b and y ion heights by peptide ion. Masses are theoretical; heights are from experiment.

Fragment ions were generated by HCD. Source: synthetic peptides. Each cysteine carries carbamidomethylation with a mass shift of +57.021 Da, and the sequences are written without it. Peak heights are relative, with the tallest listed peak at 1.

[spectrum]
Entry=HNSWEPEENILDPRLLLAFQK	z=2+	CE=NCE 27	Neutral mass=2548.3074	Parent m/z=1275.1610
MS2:
252.11, 0.08 b2
339.14, 0.03 b3
422.24, 0.01 y3
493.28, 0.02 y4
525.22, 0.03 b4
606.36, 0.02 y5
654.26, 0.18 b5
880.36, 0.02 b7
1009.40, 0.02 b8
1064.54, 0.01 b18^2+
1085.68, 1.00 y9
1123.44, 0.01 b9
1138.08, 0.02 b19^2+
1149.61, 0.04 y19^2+
1200.71, 0.02 y10
1202.11, 0.03 b20^2+
1206.63, 0.04 y20^2+
1236.53, 0.02 b10
1349.61, 0.02 b11
1464.64, 0.61 b12
1540.92, 0.01 y13
1896.06, 0.06 y16

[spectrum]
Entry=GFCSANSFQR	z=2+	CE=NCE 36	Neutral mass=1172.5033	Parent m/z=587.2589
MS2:
175.12, 0.59 y1
205.10, 0.18 b2
303.18, 0.14 y2
365.13, 0.04 b3
450.25, 0.12 y3
537.28, 0.34 y4
651.32, 0.46 y5
722.36, 0.52 y6
809.39, 1.00 y7
969.42, 0.59 y8

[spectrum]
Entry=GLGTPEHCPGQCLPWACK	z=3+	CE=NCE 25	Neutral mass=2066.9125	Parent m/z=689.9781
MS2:
147.11, 0.21 y1
171.11, 0.17 b2
228.13, 0.06 b3
329.18, 0.09 b4
331.16, 0.09 y5^2+
647.77, 0.06 b12^2+
661.31, 0.50 y5
757.33, 0.06 y12^2+
870.38, 1.00 y14^2+
920.90, 0.06 y15^2+
934.43, 0.15 y7
949.41, 0.73 y16^2+
949.42, 0.73 b9
1005.95, 0.06 y17^2+
1216.56, 0.05 y10

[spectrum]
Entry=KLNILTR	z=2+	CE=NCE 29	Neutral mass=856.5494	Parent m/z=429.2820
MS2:
175.12, 0.14 y1
242.19, 0.09 b2
276.17, 0.05 y2
356.23, 0.01 b3
389.25, 0.17 y3
469.31, 0.02 b4
502.33, 0.16 y4
616.38, 1.00 y5
729.46, 0.78 y6

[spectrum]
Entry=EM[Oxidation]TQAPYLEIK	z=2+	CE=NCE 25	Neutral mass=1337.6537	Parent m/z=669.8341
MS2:
147.11, 0.09 y1
260.20, 0.14 y2
277.09, 0.19 b2
378.13, 0.04 b3
381.72, 0.02 y6^2+
389.24, 0.11 y3
481.27, 0.01 y8^2+
502.32, 0.07 y4
506.19, 0.03 b4
531.80, 0.07 y9^2+
577.23, 0.06 b5
605.31, 0.02 y10^2+
665.39, 0.03 y5
762.44, 1.00 y6
833.48, 0.55 y7
837.34, 0.01 b7
950.43, 0.01 b8
961.54, 0.13 y8
1062.58, 0.34 y9
1079.47, 0.02 b9
1192.56, 0.01 b10

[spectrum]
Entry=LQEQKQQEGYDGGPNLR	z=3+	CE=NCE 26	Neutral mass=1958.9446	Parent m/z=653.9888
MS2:
175.12, 0.05 y1
242.15, 0.53 b2
250.15, 0.04 y4^2+
364.69, 0.01 y7^2+
371.19, 0.08 b3
442.24, 0.06 b7^2+
446.22, 0.06 y8^2+
474.73, 0.02 y9^2+
506.76, 0.10 b8^2+
535.27, 0.08 b9^2+
556.32, 0.11 y5
613.34, 0.49 y6
616.80, 0.06 b10^2+
627.35, 0.02 b5
674.31, 0.11 b11^2+
702.82, 0.01 b12^2+
728.37, 0.52 y7
731.36, 0.17 y13^2+
755.40, 0.05 b6
795.39, 0.21 y14^2+
859.91, 1.00 y15^2+
883.46, 0.06 b7
891.43, 0.13 y8
923.94, 0.08 y16^2+
948.45, 0.38 y9
1012.51, 0.03 b8
1069.53, 0.05 b9
1077.50, 0.09 y10
1205.55, 0.03 y11
1333.61, 0.02 y12

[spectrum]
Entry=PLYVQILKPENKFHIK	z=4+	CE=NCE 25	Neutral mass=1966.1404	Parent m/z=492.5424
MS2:
147.11, 0.47 y1
211.14, 0.82 b2
260.20, 0.18 y2
338.19, 0.09 y8^3+
374.21, 0.16 b3
393.73, 0.53 y6^2+
473.28, 0.37 b4
475.28, 0.17 b12^3+
506.78, 0.40 y8^2+
531.99, 0.17 y13^3+
544.32, 0.28 y4
569.99, 0.27 b14^3+
570.83, 0.27 y9^2+
586.34, 1.00 y14^3+
591.35, 0.23 b10^2+
601.33, 0.46 b5
607.69, 0.29 b15^3+
624.04, 0.51 y15^3+
627.37, 0.63 y10^2+
683.91, 0.41 y11^2+
714.42, 0.23 b6
747.94, 0.57 y12^2+
797.48, 0.20 y13^2+

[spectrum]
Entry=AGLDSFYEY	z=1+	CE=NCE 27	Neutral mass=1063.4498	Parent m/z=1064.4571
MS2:
129.07, 0.02 b2
182.08, 0.03 y1
242.15, 0.16 b3
357.18, 1.00 b4
444.21, 0.45 b5
474.19, 0.26 y3
591.28, 0.65 b6
754.34, 0.33 b7
823.31, 0.01 y6
883.38, 0.23 b8
936.40, 0.01 y7
993.42, 0.01 y8

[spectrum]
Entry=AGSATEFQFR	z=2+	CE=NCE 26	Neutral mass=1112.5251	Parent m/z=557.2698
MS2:
129.07, 0.31 b2
175.12, 0.26 y1
216.10, 0.80 b3
287.14, 0.35 b4
322.19, 0.45 y2
363.68, 0.02 y5^2+
388.18, 0.17 b5
414.21, 0.28 y6^2+
449.72, 0.11 y7^2+
450.25, 0.35 y3
493.24, 0.11 y8^2+
517.23, 0.07 b6
521.75, 0.07 y9^2+
597.31, 0.66 y4
664.29, 0.02 b7
726.36, 0.56 y5
792.35, 0.02 b8
827.40, 1.00 y6
898.44, 0.26 y7
939.42, 0.01 b9
985.47, 0.06 y8
1042.50, 0.01 y9